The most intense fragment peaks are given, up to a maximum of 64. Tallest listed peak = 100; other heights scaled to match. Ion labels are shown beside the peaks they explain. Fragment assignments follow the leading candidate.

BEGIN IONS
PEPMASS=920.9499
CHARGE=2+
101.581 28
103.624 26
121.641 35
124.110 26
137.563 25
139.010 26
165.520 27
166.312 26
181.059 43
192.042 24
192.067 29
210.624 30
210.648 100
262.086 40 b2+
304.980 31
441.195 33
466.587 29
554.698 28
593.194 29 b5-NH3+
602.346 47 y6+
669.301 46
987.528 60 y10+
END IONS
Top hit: NM(+15.99)SNFMIIGNTPAVSTK - about even, 55%; alternatively something unlisted - about even, 45%

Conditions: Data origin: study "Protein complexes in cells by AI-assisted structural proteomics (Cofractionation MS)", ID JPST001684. Sample origin: Bacillus subtilis subsp. subtilis str. 168. Recorded for this sample: strain: 168. The protease here was trypsin. The data come from Q Exactive.